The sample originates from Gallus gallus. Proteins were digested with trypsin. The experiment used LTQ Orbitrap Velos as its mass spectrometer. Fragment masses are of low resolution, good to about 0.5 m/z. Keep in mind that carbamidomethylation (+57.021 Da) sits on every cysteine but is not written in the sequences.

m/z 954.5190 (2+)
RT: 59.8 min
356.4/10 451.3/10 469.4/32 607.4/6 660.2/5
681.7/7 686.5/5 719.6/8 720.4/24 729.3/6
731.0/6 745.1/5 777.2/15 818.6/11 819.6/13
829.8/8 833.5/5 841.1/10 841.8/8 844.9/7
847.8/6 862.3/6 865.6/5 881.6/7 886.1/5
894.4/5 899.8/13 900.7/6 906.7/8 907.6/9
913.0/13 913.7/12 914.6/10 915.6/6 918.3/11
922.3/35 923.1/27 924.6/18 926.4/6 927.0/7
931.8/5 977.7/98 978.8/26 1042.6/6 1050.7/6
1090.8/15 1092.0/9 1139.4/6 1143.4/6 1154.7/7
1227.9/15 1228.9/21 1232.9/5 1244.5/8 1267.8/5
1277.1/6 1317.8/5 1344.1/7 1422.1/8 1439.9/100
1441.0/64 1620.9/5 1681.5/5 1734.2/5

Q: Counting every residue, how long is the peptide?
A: Residues: 16.

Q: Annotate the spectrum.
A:
| m/z | ion |
|---|---|
| 356.4 | b3 |
| 451.3 | b4-H2O |
| 469.4 | b4 |
| 720.4 | y12++ |
| 777.2 | y13++ |
| 818.6 | b7 |
| 841.1 | y14++ |
| 913.7 | b8-H2O |
| 977.7 | y8 |
| 978.8 | y8 iso1 |
| 1090.8 | y9 |
| 1092.0 | y9 iso1 |
| 1227.9 | y10 |
| 1439.9 | y12 |
| 1441.0 | y12 iso1 |
| 1620.9 | b14 |

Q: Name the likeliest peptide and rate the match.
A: LNKIPDHIPQYTAELR
Reliability: 99%
Other possibilities: none found

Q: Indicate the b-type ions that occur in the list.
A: b3, b4, b7 and b14.

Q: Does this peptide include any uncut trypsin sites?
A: 1, namely after K3.

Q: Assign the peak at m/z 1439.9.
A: m/z 1439.9 represents y12, namely the last 12 residues (PDHIPQYTAELR), charge 1+.

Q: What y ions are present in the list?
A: y8, y9, y10, y12, y13 and y14.